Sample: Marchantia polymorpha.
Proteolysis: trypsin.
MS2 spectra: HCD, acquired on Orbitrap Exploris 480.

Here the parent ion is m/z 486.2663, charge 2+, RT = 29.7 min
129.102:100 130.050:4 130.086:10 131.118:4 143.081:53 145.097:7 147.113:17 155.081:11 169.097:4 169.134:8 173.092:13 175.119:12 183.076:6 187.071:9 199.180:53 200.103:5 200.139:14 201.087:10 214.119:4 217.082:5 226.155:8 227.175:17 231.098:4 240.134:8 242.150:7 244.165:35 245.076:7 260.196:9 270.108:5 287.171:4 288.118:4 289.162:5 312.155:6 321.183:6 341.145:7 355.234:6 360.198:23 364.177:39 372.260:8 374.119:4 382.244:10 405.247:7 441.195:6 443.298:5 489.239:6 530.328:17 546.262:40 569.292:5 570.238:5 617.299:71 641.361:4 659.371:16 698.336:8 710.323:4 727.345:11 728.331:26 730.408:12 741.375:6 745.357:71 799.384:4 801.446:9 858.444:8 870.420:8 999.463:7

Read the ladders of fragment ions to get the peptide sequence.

The neutral mass calculated from the precursor m/z 486.2663 and charge 2+ is 970.518 Da.

y series (read from the C-terminus; start 19.018, water plus a proton):
y1 175.119: +156.101 = R
y2 289.162: +114.043 = N
y3 360.198: +71.036 = A
y4 489.239: +129.041 = E
y5 546.262: +57.023 = G
y6 617.299: +71.037 = A
y7 745.357: +128.058 = Q
y8 858.444: +113.087 = L/I
MH+ - last y ion: 113.08 = L/I

Take a proton (1.007) as the start and read the b series from the N-terminus:
b2 227.175: +226.168 = possibly L/I + L/I
b3 355.234: +128.059 = Q

The match is LLQAGEANR (calculated mass 970.520 Da). Telling L from I takes more than these masses.

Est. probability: 99%
Assignments: {"173.092": "internal EA-CO", "175.119": "y1", "183.076": "internal EA-H2O", "187.071": "internal GE", "199.180": "a2", "200.103": "internal QA", "201.087": "internal EA", "227.175": "b2", "242.150": "internal LQ", "289.162": "y2", "355.234": "b3", "360.198": "y3", "364.177": "y7-H2O++", "489.239": "y4", "546.262": "y5", "617.299": "y6", "727.345": "y7-H2O", "728.331": "y7-NH3", "745.357": "y7", "858.444": "y8"}
Looks chimeric with: AAATEKPVDEEAAESAKPK/4 at m/z 486.25, with b2 143.081, y1 147.113, b3 214.119, y2 244.165, y3 372.260, y4 443.298, y5 530.328, y6 659.371, y7 730.408, y8 801.446